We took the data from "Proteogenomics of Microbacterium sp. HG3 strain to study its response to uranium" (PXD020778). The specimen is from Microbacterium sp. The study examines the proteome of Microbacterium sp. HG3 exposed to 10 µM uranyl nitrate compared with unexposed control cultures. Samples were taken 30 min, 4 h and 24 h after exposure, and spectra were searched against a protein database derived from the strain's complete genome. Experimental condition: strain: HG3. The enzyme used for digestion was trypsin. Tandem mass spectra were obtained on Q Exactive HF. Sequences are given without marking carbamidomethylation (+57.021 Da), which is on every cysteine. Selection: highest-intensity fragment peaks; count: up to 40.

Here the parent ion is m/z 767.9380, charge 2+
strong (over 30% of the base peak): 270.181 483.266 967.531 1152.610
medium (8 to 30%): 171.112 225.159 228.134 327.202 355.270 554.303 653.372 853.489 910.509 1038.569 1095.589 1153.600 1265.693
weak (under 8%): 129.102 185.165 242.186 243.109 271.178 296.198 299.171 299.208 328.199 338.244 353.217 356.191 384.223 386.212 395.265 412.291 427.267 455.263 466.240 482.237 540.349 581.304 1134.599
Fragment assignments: 171.112 b2; 228.134 internal IGG; 242.186 a3; 243.109 internal GGAG; 270.181 b3; 299.171 internal IGGA; 327.202 internal GVIG; 386.212 y4; 466.240 y5-NH3; 483.266 y5; 554.303 y6; 653.372 y7; 853.489 y9; 910.509 y10; 967.531 y11; 1038.569 y12; 1095.589 y13; 1134.599 y14-H2O; 1152.610 y14; 1265.693 y15
Proposed sequence: LGVIGGAGGSLVAPGGPR
Confidence in the match: confident, 99%
Chemical formula: C67H115N21O20; Mass error: -0.8 ppm; Matched intensity: 81%; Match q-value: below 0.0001; Observed mass: 1533.861 Da